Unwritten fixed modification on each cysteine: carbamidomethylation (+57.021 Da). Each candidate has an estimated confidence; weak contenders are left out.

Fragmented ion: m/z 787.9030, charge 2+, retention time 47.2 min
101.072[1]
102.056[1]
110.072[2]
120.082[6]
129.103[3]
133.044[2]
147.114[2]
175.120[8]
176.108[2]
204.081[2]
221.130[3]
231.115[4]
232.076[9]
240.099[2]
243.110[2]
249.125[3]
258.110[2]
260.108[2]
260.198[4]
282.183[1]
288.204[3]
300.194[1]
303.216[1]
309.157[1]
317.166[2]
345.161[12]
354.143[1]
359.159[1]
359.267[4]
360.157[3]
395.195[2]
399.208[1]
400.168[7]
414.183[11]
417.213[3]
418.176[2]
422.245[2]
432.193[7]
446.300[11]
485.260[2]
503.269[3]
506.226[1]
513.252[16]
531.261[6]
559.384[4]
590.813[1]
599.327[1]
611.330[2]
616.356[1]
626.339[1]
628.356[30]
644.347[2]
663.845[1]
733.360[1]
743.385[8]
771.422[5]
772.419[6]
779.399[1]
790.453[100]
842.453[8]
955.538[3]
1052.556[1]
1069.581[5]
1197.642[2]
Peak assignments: 628.356 = y5, 175.120 = y1, 743.385 = y6, 842.453 = y7, 120.082 = Imm-F, 1069.581 = y9, 231.115 = b2-H2O, 221.130 = a2, 955.538 = y8, 249.125 = b2, 360.157 = b3-H2O, 611.330 = y5-NH3, 1197.642 = y10, 779.399 = precursor-NH3++, 101.072 = Imm-Q, 590.813 = y10-NH3++, 303.216 = y2, 733.360 = b6, 506.226 = b4, 102.056 = Imm-E, 663.845 = y11++, 1052.556 = y9-NH3, 599.327 = y10++, 359.159 = internal TEQ
Ranking:
* FTEQNLVDPNNKR, 99%
PTMs: none | Formula: C67H107N21O23 | Explained intensity: 28% | Cleavages seen: 9 of 12 | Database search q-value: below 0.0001 | Protein match: Cu-binding protein (SCO1, A0A1D8PTX2) | Location: 132-144 | Taxon: Candida albicans | Neutral mass: 1573.791 Da | Residues whose order the peaks leave open: F1-T2, P9-N11

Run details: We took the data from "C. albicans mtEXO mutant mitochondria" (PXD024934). Sample organism: Candida albicans. Conditions of this sample: material: isolated mitochondria; extract: FASP trypsin digest. Proteins were cut into peptides with trypsin. Instrument and fragmentation method: LTQ Orbitrap Elite, HCD.